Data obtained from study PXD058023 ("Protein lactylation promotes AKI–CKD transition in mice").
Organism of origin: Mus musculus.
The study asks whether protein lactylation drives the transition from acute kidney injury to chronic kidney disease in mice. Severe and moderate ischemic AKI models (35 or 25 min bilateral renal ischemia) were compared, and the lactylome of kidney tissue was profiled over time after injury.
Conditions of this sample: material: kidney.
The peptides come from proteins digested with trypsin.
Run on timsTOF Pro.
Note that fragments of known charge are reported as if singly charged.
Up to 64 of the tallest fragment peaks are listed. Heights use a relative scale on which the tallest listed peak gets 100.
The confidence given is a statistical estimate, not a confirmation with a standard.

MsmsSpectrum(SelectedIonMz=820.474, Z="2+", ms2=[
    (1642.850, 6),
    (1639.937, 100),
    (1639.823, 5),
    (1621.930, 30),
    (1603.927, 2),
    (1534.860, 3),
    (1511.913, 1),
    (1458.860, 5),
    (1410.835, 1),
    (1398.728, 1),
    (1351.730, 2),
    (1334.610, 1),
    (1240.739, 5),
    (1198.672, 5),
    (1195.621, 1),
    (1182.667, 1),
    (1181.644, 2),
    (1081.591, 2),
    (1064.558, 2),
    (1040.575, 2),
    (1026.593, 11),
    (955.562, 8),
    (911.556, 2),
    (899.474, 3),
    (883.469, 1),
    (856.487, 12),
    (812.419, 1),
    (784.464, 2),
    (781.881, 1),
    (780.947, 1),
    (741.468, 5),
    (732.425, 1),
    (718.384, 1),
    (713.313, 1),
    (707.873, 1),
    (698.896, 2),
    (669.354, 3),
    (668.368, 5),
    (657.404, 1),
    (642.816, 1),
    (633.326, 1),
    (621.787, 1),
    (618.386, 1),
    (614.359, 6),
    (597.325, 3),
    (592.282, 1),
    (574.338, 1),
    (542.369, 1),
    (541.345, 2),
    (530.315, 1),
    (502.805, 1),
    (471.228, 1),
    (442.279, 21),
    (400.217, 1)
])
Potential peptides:
1. QTGIK(hib)AVDSLVPIGR, probability 65%
2. QTGLK(hib)AVDSLVPIGR, probability 25%
The sequence fits with Ile and with Leu.
Observed mass: 1638.933 Da
Annotation, assuming the first: 442.279 y4; 541.345 y5; 741.468 y7; 856.487 y8; 955.562 y9; 1026.593 y10; 1240.739 y11; 1410.835 y13; 400.217 b4; 614.359 b5; 784.464 b7; 899.474 b8; 1198.672 b11; 597.325 b5-NH3; 668.368 b6-NH3; 1081.591 b10-H2O; 1181.644 b11-NH3; 1639.937 precursor